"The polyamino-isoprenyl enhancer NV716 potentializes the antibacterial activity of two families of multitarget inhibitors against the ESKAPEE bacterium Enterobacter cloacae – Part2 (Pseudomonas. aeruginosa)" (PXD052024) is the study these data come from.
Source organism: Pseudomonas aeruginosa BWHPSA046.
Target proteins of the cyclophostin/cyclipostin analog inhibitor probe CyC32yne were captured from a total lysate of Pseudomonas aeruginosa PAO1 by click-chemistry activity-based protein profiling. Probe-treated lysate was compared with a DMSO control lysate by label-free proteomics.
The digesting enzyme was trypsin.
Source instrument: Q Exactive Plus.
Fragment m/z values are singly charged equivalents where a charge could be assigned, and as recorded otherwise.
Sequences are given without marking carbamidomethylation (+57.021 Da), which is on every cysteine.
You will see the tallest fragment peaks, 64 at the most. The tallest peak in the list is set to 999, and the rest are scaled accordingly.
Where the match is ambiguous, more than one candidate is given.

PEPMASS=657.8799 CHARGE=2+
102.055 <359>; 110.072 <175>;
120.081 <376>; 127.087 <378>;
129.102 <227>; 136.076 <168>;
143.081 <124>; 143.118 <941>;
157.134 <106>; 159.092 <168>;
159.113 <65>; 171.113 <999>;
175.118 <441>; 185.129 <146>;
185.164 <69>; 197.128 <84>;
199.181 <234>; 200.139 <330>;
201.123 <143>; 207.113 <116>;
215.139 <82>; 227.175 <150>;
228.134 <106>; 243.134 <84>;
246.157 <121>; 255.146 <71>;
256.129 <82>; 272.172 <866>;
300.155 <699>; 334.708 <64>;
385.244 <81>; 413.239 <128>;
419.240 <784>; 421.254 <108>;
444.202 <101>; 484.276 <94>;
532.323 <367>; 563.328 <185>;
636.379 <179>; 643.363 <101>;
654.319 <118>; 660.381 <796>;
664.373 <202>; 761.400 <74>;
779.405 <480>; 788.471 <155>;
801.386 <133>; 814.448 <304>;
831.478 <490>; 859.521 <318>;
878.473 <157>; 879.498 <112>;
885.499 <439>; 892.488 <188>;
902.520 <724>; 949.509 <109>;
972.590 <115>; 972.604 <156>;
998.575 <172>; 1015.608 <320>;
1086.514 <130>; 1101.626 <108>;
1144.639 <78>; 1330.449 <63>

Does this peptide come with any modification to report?
Yes, the peptide bears carbamylation on K6.

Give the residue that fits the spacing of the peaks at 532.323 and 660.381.
The step is 128.058; glutamine (Q) has residue mass 128.059 and matches it.

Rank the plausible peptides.
GLELAK(+43.01)QIFPR [probable, 90%]

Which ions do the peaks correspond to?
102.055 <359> immonium E; 110.072 <175> ?;
120.081 <376> immonium F; 127.087 <378> ?;
129.102 <227> ?; 136.076 <168> ?;
143.081 <124> ?; 143.118 <941> a2;
157.134 <106> internal LA-CO; 159.092 <168> ?;
159.113 <65> ?; 171.113 <999> b2;
175.118 <441> y1; 185.129 <146> internal LA;
185.164 <69> ?; 197.128 <84> ?;
199.181 <234> ?; 200.139 <330> ?;
201.123 <143> ?; 207.113 <116> ?;
215.139 <82> internal LE-CO; 227.175 <150> ?;
228.134 <106> ?; 243.134 <84> internal LE;
246.157 <121> ?; 255.146 <71> y2-NH3;
256.129 <82> ?; 272.172 <866> y2;
300.155 <699> b3; 334.708 <64> ?;
385.244 <81> a4; 413.239 <128> b4;
419.240 <784> y3; 421.254 <108> ?;
444.202 <101> ?; 484.276 <94> b5;
532.323 <367> y4; 563.328 <185> ?;
636.379 <179> ?; 643.363 <101> ?;
654.319 <118> ?; 660.381 <796> y5;
664.373 <202> ?; 761.400 <74> ?;
779.405 <480> ?; 788.471 <155> ?;
801.386 <133> ?; 814.448 <304> ?;
831.478 <490> y6; 859.521 <318> ?;
878.473 <157> ?; 879.498 <112> b8-NH3;
885.499 <439> y7-NH3; 892.488 <188> ?;
902.520 <724> y7; 949.509 <109> ?;
972.590 <115> ?; 972.604 <156> ?;
998.575 <172> y8-NH3; 1015.608 <320> y8;
1086.514 <130> ?; 1101.626 <108> ?;
1144.639 <78> y9; 1330.449 <63> ?

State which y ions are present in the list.
y1, y2, y3, y4, y5, y6, y7, y8 and y9.

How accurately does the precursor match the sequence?
The theoretical m/z is 657.8801, which gives an error of -0.2 ppm.